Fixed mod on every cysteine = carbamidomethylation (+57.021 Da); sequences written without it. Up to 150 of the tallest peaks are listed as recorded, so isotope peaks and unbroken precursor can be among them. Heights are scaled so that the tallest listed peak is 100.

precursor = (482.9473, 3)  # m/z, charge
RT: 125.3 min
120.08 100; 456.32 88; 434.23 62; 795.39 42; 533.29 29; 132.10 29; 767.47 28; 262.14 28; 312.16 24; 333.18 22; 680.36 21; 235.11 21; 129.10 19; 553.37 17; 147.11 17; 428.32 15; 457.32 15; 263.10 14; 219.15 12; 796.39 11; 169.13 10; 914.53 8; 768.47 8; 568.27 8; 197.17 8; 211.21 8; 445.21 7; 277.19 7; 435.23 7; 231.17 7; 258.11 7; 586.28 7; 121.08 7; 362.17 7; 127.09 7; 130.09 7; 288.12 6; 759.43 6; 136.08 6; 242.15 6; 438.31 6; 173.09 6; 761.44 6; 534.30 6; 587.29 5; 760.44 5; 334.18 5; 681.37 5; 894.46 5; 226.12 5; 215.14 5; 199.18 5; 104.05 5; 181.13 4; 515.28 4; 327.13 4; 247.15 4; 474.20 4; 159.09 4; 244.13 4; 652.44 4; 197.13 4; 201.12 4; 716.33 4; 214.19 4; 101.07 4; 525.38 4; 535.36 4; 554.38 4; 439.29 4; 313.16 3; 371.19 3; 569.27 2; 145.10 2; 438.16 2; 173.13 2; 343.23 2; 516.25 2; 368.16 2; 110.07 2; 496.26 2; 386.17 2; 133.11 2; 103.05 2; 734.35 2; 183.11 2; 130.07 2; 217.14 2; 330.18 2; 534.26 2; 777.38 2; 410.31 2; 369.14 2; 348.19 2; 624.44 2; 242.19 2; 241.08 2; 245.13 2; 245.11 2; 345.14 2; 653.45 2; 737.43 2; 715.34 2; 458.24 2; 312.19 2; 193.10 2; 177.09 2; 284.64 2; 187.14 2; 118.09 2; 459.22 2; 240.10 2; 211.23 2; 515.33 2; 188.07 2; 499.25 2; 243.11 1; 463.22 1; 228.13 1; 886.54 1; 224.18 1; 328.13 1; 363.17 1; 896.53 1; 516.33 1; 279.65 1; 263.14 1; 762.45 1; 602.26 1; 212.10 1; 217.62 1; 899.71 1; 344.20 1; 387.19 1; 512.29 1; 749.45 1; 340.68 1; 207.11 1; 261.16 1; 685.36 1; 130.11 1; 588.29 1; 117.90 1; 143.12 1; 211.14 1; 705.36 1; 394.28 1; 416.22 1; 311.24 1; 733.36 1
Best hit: KITLPVDFVTADK
ID confidence: very high, 99%
Chemical formula: C67H111N15O20
Precursor error: +4.9 ppm
Bond coverage: 11 of 12
Source protein: Phosphoglycerate kinase 1 (PGK1, P00558)
Position in protein: 279-291
Residues whose order the peaks leave open: K1-I2
Interpreted peaks: 147.11 y1, 262.14 y2, 333.18 y3, 434.23 y4, 217.62 y4(2+), 533.29 y5, 680.36 y6, 340.68 y6(2+), 795.39 y7, 894.46 y8, 496.26 y9(2+), 242.19 b2, 343.23 b3, 456.32 b4, 553.37 b5, 277.19 b5(2+), 652.44 b6, 767.47 b7, 914.53 b8, 129.10 y1-H2O, 130.09 y1-NH3, 244.13 y2-H2O, 245.11 y2-NH3, 416.22 y4-H2O, 515.28 y5-H2O, 777.38 y7-H2O, 224.18 b2-H2O, 438.31 b4-H2O, 439.29 b4-NH3, 535.36 b5-H2O, 749.45 b7-H2O, 896.53 b8-H2O, 214.19 a2, 428.32 a4, 525.38 a5, 624.44 a6, 886.54 a8, 145.10 int(TA-CO), 169.13 int(PV-CO), 173.09 int(TA), 173.13 int(VT-CO), 183.11 int(VT-H2O), 187.14 int(IT-CO), 197.13 int(PV), 201.12 int(VT), 211.14 int(LP), 215.14 int(IT), 219.15 int(FV-CO), 235.11 int(DF-CO), 247.15 int(FV), 263.10 int(DF), 288.12 int(TAD), 312.16 int(PVD), 312.19 int(TLP), 330.18 int(FVT-H2O), 348.19 int(FVT), 362.17 int(VDF), 387.19 int(VTAD), 459.22 int(PVDF), 463.22 int(DFVT), 120.08 imm. F, 121.08 imm. F isotope, 130.11 y1-H2O isotope, 263.14 y2 isotope, 313.16 int(PVD) isotope, 334.18 y3 isotope, 435.23 y4 isotope, 457.32 b4 isotope, 534.30 y5 isotope, 554.38 b5 isotope, 653.45 b6 isotope, 681.37 y6 isotope, 768.47 b7 isotope, 796.39 y7 isotope

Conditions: The sample was obtained from Homo sapiens. Sample conditions: material: stimulated saliva; extract: LysC and trypsin digest; method: nano-LC C18 reversed phase, Q Exactive HF, top12 DDA HCD. Ions fragmented via HCD.